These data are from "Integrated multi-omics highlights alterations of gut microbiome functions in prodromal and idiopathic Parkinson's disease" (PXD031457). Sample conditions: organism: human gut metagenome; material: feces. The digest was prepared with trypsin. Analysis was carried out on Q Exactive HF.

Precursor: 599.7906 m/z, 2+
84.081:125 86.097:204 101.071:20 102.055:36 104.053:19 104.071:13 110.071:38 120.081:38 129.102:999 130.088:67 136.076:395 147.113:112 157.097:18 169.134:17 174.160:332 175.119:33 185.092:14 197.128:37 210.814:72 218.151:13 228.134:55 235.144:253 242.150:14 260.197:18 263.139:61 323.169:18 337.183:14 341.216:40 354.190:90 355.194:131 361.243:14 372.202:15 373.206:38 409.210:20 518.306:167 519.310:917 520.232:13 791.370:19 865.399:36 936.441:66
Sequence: YVAAQQEFDK
ID confidence: fairly high
Could also be: none
Molecular formula: C54H79N13O18
Monoisotopic mass: 1197.5666 Da
Error: +0.0 ppm
Bonds covered: 4 of 9
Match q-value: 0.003
Observed mass: 1197.567 Da
Peak assignments:
| m/z | ion |
|---|---|
| 147.113 | y1 |
| 409.210 | y3 |
| 865.399 | y7 |
| 936.441 | y8 |
| 263.139 | b2 |
| 129.102 | y1-H2O |
| 130.088 | y1-NH3 |
| 520.232 | y4-H2O |
| 235.144 | a2 |
| 242.150 | internal VAA |
| 84.081 | imm(K-NH3) |
| 101.071 | imm(Q) |
| 102.055 | imm(E) |
| 120.081 | imm(F) |
| 136.076 | imm(Y) |